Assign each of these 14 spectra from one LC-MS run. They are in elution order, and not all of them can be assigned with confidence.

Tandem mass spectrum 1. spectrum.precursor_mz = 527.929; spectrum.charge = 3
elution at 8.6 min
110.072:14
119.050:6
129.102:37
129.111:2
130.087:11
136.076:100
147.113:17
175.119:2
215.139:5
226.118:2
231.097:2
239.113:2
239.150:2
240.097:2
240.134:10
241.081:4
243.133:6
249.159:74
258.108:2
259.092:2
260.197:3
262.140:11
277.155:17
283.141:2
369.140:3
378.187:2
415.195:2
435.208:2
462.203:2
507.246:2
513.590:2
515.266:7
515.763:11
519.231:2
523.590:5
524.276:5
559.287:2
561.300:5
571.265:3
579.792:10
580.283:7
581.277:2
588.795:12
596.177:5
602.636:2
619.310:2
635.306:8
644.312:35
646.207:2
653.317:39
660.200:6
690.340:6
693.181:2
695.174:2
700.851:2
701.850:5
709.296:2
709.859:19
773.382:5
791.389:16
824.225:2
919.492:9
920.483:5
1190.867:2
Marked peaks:
y1 +K: 147.113
y2 +D: 262.140
y5 +NGK: 561.300
y6 +E: 690.340
y8 +KT: 919.492
y9++ +Q: 524.276
y10++ +E: 588.795
y11++ +E: 653.317
y12++ +L: 709.859
b2 +YL: 277.155
b6: 791.389
y1-H2O: 129.102
y1-NH3: 130.087
y9-H2O++: 515.266
y9-NH3++: 515.763
y10-H2O++: 579.792
y10-NH3++: 580.283
y11-H2O++: 644.312
y12-H2O++: 700.851
b6-H2O: 773.382
a2: 249.159
internal LE-CO: 215.139
internal TE: 231.097
internal EQ-H2O: 240.097
internal EE-H2O: 241.081
internal LE: 243.133
internal EQ: 258.108
internal EE: 259.092
internal NGKD: 415.195
imm(Y): 136.076
Shortlist:
1. YLEEQKTENGKDK: 99%
Modified residues: none
Bonds covered: 10 of 12

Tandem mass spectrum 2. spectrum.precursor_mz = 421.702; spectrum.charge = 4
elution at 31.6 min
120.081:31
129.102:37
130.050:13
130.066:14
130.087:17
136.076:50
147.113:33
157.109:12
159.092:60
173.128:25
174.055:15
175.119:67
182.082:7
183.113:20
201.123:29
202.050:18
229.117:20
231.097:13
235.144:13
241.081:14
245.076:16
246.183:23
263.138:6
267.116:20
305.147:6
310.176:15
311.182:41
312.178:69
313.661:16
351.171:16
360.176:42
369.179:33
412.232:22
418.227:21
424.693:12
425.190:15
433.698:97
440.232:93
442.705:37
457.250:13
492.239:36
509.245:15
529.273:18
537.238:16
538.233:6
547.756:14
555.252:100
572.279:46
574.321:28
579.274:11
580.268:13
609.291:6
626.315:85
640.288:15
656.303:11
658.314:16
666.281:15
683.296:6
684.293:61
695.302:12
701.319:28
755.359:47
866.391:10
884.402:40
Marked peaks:
y1 +R: 175.119
y2 +H: 312.178
y3 +Q: 440.232
y4 +W: 626.315
y4++: 313.661
y5 +E: 755.359
y6 +E: 884.402
y6++: 442.705
y7++ +V: 492.239
b3 +(+43.01)-RKE: 457.250
b4 +D: 572.279
b5 +E: 701.319
y1-H2O: 157.109
y4-NH3: 609.291
y4-NH3++: 305.147
y5-H2O++: 369.179
y6-H2O: 866.391
y6-H2O++: 433.698
y8-H2O++: 547.756
b2-NH3: 311.182
b4-NH3: 555.252
b5-NH3: 684.293
internal EV-CO: 201.123
internal EV: 229.117
internal ED: 245.076
imm(W): 159.092
Shortlist:
1. (+43.01)-RKEDEVEEWQHR: 99%
Modified residues: carbamylation on the N-terminus
Bonds covered: 9 of 11

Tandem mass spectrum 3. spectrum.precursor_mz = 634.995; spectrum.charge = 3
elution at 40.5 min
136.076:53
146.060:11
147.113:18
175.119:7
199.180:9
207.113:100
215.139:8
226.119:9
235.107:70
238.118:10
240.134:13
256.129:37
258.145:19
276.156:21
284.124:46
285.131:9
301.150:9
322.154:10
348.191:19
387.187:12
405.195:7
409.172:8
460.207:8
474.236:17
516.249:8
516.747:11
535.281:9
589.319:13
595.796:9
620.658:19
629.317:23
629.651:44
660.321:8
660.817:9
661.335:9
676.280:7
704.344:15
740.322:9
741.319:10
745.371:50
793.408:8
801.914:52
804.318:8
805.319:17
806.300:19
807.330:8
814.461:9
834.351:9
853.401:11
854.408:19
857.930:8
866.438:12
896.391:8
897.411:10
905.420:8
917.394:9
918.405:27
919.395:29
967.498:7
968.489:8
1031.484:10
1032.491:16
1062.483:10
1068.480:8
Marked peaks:
y1 +K: 147.113
y2 +E: 276.156
y3 +E: 405.195
y5 +AI: 589.319
y6 +D: 704.344
y8++ +DK: 474.236
y9 +D: 1062.483
y10++ +K: 595.796
y11++ +E: 660.321
y13++ +GL: 745.371
y14++ +L: 801.914
y15++ +E: 866.438
b2 +(+43.01)-KE: 301.150
y2-H2O: 258.145
y3-H2O: 387.187
y14-NH3++: 793.408
y15-NH3++: 857.930
b2-NH3: 284.124
b6-H2O++: 348.191
precursor-NH3+++: 629.317
precursor-NH3+++ M+1: 629.651
y11++ M+1: 660.817
Shortlist:
1. (+43.01)-KELGLEKDDKDAIEEK: 99%
Modified residues: carbamylation on the N-terminus
Bonds covered: 12 of 15

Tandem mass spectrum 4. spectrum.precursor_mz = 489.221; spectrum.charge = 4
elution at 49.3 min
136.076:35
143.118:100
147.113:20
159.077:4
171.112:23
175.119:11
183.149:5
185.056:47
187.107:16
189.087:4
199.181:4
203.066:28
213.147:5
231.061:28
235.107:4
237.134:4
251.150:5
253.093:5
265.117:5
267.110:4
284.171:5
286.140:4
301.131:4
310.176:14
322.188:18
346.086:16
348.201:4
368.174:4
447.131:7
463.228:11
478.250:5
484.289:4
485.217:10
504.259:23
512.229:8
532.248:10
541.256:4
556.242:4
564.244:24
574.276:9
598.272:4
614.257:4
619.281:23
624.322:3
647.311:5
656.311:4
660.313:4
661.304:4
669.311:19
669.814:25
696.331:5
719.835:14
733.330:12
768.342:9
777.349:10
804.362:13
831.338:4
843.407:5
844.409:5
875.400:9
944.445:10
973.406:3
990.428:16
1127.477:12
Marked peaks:
y1 +K: 147.113
y2 +Y: 310.176
y4 +GH: 504.259
y5 +N(+0.98): 619.281
y6 +N: 733.330
y7 +A: 804.362
y8 +A: 875.400
y9 +D: 990.428
y10 +H: 1127.477
y10++: 564.244
y12++ +PL: 669.311
y13++ +T: 719.835
y14++ +D: 777.349
b2 +GL: 171.112
b3 +D: 286.140
y9-NH3: 973.406
y12-H2O++: 660.313
y14-H2O++: 768.342
a2: 143.118
internal DD-CO: 203.066
internal DD: 231.061
internal LH: 251.150
internal HD: 253.093
internal HY: 301.131
internal DDD: 346.086
internal PLH: 348.201
internal PLHD: 463.228
imm(Y): 136.076
y12++ M+1: 669.814
Shortlist:
1. GLDDDTPLHDAANN(+0.98)GHYK: 98%
Modified residues: deamidation on N14
Bonds covered: 14 of 17

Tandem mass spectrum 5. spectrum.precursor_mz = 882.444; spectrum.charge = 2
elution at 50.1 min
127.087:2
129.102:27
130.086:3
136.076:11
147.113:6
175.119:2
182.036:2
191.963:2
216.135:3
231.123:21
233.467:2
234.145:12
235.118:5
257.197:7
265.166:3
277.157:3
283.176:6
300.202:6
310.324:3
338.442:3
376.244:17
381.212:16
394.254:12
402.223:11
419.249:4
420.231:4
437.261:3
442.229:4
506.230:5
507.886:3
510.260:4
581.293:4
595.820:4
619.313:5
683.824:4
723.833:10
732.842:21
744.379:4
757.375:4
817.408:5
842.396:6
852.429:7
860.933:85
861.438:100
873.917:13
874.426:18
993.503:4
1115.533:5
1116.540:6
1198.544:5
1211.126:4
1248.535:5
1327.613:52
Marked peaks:
y1 +K: 147.113
y2 +S: 234.145
y3 +F: 381.212
y4 +E: 510.260
y5 +A: 581.293
y7 +NF: 842.396
y10 +SSV: 1115.533
y12 +PD: 1327.613
y13++ +H: 732.842
b2 +(+43.01)-KK: 300.202
b3 +H: 437.261
y1-H2O: 129.102
y1-NH3: 130.086
y2-H2O: 216.135
y13-H2O++: 723.833
b2-NH3: 283.176
b3-H2O: 419.249
b3-NH3: 420.231
b12-NH3++: 683.824
precursor-NH3++: 873.917
precursor-NH3++ M+1: 874.426
y10 M+1: 1116.540
Shortlist:
1. (+43.01)-KKHPDSSVNFAEFSK: 99%
Modified residues: carbamylation on the N-terminus
Bonds covered: 9 of 14

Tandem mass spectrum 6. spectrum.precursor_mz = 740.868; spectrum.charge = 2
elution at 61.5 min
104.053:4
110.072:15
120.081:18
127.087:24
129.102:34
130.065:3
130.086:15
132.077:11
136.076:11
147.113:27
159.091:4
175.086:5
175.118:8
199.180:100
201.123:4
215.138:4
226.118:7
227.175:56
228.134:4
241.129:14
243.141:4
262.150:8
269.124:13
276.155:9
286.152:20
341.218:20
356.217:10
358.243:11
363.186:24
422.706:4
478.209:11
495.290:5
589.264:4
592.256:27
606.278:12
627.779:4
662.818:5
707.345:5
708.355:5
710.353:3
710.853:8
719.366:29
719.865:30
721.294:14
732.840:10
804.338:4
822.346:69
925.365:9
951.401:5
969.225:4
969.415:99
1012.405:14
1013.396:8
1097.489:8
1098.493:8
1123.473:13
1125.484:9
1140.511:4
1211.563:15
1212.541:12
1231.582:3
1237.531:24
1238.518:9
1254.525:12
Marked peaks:
y1 +K: 147.113
y2 +E: 276.155
y3 +S: 363.186
y4 +D: 478.209
y5 +N: 592.256
y6 +E: 721.294
y7 +T: 822.346
y8 +F: 969.415
y10 +NK: 1211.563
y10++: 606.278
y11++ +L: 662.818
y1-NH3: 130.086
y7-H2O: 804.338
y8-H2O: 951.401
b4-NH3: 495.290
a1: 129.102
internal LN: 228.134
imm(F): 120.081
Shortlist:
1. (+43.01)-LLNKFTENDSEK: 75%
2. LLNK(+43.01)FTENDSEK: 25%

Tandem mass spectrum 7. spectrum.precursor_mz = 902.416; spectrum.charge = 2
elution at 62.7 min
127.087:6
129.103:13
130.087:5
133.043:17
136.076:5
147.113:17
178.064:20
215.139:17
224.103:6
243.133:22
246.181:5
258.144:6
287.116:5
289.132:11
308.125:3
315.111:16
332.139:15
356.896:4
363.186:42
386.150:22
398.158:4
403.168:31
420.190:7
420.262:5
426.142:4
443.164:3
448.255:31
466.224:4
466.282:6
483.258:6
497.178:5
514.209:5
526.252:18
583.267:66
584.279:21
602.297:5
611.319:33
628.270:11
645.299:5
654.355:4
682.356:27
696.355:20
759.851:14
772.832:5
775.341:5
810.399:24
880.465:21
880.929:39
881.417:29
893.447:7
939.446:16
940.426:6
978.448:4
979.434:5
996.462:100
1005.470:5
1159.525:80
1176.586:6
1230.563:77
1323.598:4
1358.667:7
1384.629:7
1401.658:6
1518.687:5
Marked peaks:
y1 +K: 147.113
y3 +SE: 363.186
y4 +Y: 526.252
y5 +G: 583.267
y6 +I: 696.355
y7 +N: 810.399
y8 +E: 939.446
y9 +G: 996.462
y10 +Y: 1159.525
y11 +A: 1230.563
y12 +K: 1358.667
y13 +C(+57.02): 1518.687
y13++: 759.851
b5: 645.299
y1-NH3: 130.087
y9-H2O: 978.448
y9-NH3: 979.434
b5-NH3: 628.270
a1: 129.103
a2: 258.144
internal C(+57.02)K: 289.132
internal GYS: 308.125
imm(C(cam)): 133.043
imm(Y): 136.076
Shortlist:
1. (+43.01)-IEC(+57.02)KAYGENIGYSEK: 85%
2. IEC(+57.02)K(+43.01)AYGENIGYSEK: 15%
Modified residues: carbamylation on the N-terminus and carbamidomethylation on C3
Bonds covered: 12 of 14

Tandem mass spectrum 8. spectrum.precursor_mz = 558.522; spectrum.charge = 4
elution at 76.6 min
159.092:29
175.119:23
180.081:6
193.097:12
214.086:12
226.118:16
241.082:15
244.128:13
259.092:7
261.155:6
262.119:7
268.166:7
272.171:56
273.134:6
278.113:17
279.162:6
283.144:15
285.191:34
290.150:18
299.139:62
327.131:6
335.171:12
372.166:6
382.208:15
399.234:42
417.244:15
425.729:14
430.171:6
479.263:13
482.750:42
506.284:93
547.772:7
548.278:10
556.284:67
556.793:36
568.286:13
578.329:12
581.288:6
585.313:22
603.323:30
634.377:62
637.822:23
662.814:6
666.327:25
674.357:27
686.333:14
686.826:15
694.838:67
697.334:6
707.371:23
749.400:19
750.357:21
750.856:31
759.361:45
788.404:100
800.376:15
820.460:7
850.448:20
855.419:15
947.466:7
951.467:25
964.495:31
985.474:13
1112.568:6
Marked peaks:
y1 +R: 175.119
y2 +P: 272.171
y4 +PH: 506.284
y5 +K: 634.377
y6 +D: 749.400
y7 +T: 850.448
y7++: 425.729
y8 +N: 964.495
y8++: 482.750
y9++ +F: 556.284
y10++ +Y: 637.822
y11++ +G: 666.327
y12++ +G: 694.838
y13++ +E: 759.361
b2 +(+43.01)-LK: 285.191
b3 +N: 399.234
b4 +W: 585.313
y8-NH3: 947.466
y9-NH3++: 547.772
y13-H2O++: 750.357
b2-NH3: 268.166
b3-NH3: 382.208
b4-NH3: 568.286
b5-NH3: 697.334
internal EE-H2O: 241.082
internal DK: 244.128
internal EE: 259.092
internal FN: 262.119
internal GGY: 278.113
internal NWE: 430.171
imm(W): 159.092
y13-H2O++ M+1: 750.856
Shortlist:
1. (+43.01)-LKNWEEGGYFNTDKPHPR: 99%
Modified residues: carbamylation on the N-terminus
Bonds covered: 15 of 17

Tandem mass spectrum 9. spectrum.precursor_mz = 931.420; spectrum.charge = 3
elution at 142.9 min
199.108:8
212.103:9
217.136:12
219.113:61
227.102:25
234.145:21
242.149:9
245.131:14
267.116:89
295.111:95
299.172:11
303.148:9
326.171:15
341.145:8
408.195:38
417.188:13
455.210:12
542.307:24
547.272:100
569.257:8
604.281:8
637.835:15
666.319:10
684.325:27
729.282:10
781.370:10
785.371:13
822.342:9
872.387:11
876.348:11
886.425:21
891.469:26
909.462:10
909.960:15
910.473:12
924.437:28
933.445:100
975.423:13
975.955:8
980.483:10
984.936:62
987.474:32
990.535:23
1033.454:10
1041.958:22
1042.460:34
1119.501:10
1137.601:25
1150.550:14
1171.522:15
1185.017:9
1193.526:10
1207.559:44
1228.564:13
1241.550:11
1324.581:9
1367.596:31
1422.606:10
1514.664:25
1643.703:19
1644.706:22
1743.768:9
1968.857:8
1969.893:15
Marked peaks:
y2 +SK: 234.145
y5 +PSE: 547.272
y6 +H: 684.325
y7 +T: 785.371
y8 +T: 886.425
y9 +T: 987.474
y10 +Y: 1150.550
y11 +G: 1207.559
y11++: 604.281
y12 +C(+57.02): 1367.596
y13 +F: 1514.664
y14 +E: 1643.703
y14++: 822.342
y17 +PEV: 1968.857
y17++: 984.936
y18++ +N: 1041.958
y20++ +MK: 1171.522
y6-H2O: 666.319
b8-NH3: 1033.454
internal PEV: 326.171
internal NPE: 341.145
internal PEVE: 455.210
y18++ M+1: 1042.460
y14 M+1: 1644.706
Shortlist:
1. (+43.01)-YMIMKNPEVEFC(+57.02)GYTTTHPSESK: 55%
2. YMIMK(+43.01)NPEVEFC(+57.02)GYTTTHPSESK: 45%

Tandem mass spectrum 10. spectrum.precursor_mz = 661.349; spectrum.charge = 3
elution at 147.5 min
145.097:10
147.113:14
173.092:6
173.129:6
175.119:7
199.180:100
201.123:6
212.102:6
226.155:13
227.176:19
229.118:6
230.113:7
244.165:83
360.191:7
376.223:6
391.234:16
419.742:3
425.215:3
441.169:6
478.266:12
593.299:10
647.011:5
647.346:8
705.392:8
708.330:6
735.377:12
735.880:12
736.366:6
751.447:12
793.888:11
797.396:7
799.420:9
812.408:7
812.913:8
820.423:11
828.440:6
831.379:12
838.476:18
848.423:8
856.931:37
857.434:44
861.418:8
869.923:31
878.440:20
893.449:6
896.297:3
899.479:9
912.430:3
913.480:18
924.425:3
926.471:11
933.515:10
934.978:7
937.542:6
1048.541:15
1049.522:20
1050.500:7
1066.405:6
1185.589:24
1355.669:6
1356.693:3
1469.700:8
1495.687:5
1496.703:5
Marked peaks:
y1 +K: 147.113
y2 +P: 244.165
y3 +F: 391.234
y4 +S: 478.266
y6 +NI: 705.392
y7 +D: 820.423
y8 +L: 933.515
y9 +D: 1048.541
y10 +H: 1185.589
y10++: 593.299
y13++ +NGI: 735.377
y14++ +K: 799.420
y15++ +D: 856.931
y16++ +I: 913.480
b9: 1049.522
y2-H2O: 226.155
y15-NH3++: 848.423
b15-NH3++: 861.418
y13++ M+1: 735.880
y15++ M+1: 857.434
Shortlist:
1. (+43.01)-IIDKNGIHDLDNISFPK: 99%
Modified residues: carbamylation on the N-terminus
Bonds covered: 13 of 16

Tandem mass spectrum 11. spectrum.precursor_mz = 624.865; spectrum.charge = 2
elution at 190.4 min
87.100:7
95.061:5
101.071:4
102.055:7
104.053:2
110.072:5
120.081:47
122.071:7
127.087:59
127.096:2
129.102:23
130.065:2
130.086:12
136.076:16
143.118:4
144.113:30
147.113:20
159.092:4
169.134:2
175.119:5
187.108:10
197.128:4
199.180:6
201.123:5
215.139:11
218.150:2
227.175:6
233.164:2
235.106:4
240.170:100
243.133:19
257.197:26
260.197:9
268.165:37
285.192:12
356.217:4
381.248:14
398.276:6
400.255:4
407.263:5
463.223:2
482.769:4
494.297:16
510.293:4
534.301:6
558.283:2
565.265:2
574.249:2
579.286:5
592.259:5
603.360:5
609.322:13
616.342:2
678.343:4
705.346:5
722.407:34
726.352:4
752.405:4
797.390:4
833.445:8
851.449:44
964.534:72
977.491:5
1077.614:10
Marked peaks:
y1 +K: 147.113
y2 +L: 260.197
y3 +F: 407.263
y4 +S: 494.297
y5 +D: 609.322
y6 +L: 722.407
y7 +E: 851.449
y8 +L: 964.534
y8++: 482.769
y9 +L: 1077.614
b2 +(+43.01)-KL: 285.192
b3 +L: 398.276
y1-H2O: 129.102
y1-NH3: 130.086
y7-H2O: 833.445
b2-NH3: 268.165
b3-NH3: 381.248
b4-NH3: 510.293
a1: 144.113
a2: 257.197
internal LL-CO: 199.180
internal LE-CO: 215.139
internal LL: 227.175
internal SF: 235.106
internal LE: 243.133
internal LLE: 356.217
imm(E): 102.055
imm(F): 120.081
Shortlist:
1. (+43.01)-KLLELDSFLK: 95%
Modified residues: carbamylation on the N-terminus
Bonds covered: 9 of 9

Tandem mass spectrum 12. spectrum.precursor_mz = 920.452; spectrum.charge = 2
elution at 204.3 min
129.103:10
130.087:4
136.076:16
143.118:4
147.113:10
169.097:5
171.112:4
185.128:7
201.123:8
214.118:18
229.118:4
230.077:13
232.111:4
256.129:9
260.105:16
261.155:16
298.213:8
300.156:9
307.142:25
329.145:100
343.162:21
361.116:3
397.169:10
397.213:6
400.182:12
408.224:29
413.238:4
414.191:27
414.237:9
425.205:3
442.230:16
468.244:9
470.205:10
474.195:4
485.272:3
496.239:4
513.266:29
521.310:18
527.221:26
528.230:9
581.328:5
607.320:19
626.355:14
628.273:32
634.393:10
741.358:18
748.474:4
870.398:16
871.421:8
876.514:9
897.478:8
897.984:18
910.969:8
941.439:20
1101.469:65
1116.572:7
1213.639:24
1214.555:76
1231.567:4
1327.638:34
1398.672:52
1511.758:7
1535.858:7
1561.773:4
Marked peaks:
y1 +K: 147.113
y2 +C(+57.02): 307.142
y3 +Y: 470.205
y5 +TG: 628.273
y6 +L: 741.358
y7 +E: 870.398
y8 +A: 941.439
y9 +C(+57.02): 1101.469
y10 +L: 1214.555
y11 +I: 1327.638
y12 +A: 1398.672
y13 +I: 1511.758
b2 +VN: 214.118
b3 +D: 329.145
b4 +I: 442.230
b5 +A: 513.266
b6 +I: 626.355
y1-H2O: 129.103
y1-NH3: 130.087
b4-NH3: 425.205
b5-NH3: 496.239
a4: 414.237
a5: 485.272
internal IA: 185.128
internal DI-CO: 201.123
internal DI: 229.118
internal ND: 230.077
internal IAI: 298.213
internal DIA: 300.156
internal NDI: 343.162
internal C(+57.02)AE: 361.116
internal DIAI: 413.238
imm(Y): 136.076
Shortlist:
1. VNDIAILC(+57.02)AELTGYC(+57.02)K: 99%
Modified residues: carbamidomethylation on C8 and carbamidomethylation on C15
Bonds covered: 13 of 15

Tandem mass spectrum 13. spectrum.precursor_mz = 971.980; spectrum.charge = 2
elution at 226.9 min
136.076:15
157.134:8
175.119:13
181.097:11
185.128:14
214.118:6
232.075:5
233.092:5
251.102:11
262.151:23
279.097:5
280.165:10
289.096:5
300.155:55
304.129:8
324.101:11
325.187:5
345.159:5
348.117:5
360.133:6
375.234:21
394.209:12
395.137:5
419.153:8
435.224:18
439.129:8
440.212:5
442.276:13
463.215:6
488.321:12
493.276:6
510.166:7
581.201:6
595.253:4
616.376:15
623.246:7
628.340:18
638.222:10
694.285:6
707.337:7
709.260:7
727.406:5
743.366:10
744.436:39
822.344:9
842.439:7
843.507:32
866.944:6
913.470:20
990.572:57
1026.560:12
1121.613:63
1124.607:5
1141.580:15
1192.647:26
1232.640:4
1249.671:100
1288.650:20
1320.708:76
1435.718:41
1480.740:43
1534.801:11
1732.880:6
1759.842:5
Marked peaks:
y1 +R: 175.119
y2 +S: 262.151
y3 +L: 375.234
y4 +L: 488.321
y5 +Q: 616.376
y6 +Q: 744.436
y7 +V: 843.507
y8 +F: 990.572
y9 +M: 1121.613
y10 +A: 1192.647
y11 +G: 1249.671
y12 +A: 1320.708
y13 +C(+57.02): 1480.740
b2 +LA: 185.128
b3 +D: 300.155
b4 +Y: 463.215
b5 +C(+57.02): 623.246
b6 +A: 694.285
b8 +GA: 822.344
y6-NH3: 727.406
y11-NH3: 1232.640
a2: 157.134
a4: 435.224
a5: 595.253
internal C(+57.02)A: 232.075
internal DY-CO: 251.102
internal DY: 279.097
internal C(+57.02)AG: 289.096
internal YC(+57.02): 324.101
internal C(+57.02)AGA: 360.133
internal YC(+57.02)A: 395.137
internal DYC(+57.02): 439.129
internal ADYC(+57.02): 510.166
imm(Y): 136.076
Shortlist:
1. LADYC(+57.02)AGAMFVQQLLSR: 99%
Modified residues: carbamidomethylation on C5
Bonds covered: 15 of 16

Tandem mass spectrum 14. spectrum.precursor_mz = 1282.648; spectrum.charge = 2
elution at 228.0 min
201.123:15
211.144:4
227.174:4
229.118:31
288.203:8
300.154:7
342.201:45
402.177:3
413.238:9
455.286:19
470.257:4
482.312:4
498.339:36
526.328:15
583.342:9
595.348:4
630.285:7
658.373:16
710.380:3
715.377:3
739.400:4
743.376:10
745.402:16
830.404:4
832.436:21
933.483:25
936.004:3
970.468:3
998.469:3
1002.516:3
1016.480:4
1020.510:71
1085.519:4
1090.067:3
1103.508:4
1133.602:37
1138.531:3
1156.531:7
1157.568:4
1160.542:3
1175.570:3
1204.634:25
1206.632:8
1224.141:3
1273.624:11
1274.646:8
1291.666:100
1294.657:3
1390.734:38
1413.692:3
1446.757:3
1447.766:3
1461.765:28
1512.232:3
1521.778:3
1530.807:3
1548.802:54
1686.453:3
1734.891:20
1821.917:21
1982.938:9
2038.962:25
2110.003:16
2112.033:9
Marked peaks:
y2 +LR: 288.203
y4 +PL: 498.339
y5 +C(+57.02): 658.373
y6 +S: 745.402
y7 +S: 832.436
y8 +T: 933.483
y9 +S: 1020.510
y10 +L: 1133.602
y11 +A: 1204.634
y12 +S: 1291.666
y13 +V: 1390.734
y14 +A: 1461.765
y15 +S: 1548.802
y16 +W: 1734.891
y17 +S: 1821.917
y19 +GC(+57.02): 2038.962
y20 +A: 2110.003
b2 +DL: 229.118
b3 +L: 342.201
b4 +L: 455.286
b5 +A: 526.328
b6 +G: 583.342
b7 +C(+57.02): 743.376
b8 +S: 830.404
b9 +W: 1016.480
b10 +S: 1103.508
b12 +AV: 1273.624
y12-NH3: 1274.646
y15-H2O: 1530.807
b9-H2O: 998.469
b10-H2O: 1085.519
b11-H2O: 1156.531
b14-H2O: 1413.692
a2: 201.123
a7: 715.377
internal PL: 211.144
internal LL: 227.174
Shortlist:
1. DLLLAGC(+57.02)SWSAVSALSTSSC(+57.02)PLLR: 99%
Modified residues: carbamidomethylation on C7 and carbamidomethylation on C20
Bonds covered: 20 of 23

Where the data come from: Species of origin: Homo sapiens. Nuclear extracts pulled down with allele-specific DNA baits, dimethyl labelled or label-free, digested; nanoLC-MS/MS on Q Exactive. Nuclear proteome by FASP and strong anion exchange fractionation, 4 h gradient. Experimental condition: strain: LoVo. The peptides come from proteins digested with trypsin. Peptides were fragmented with HCD.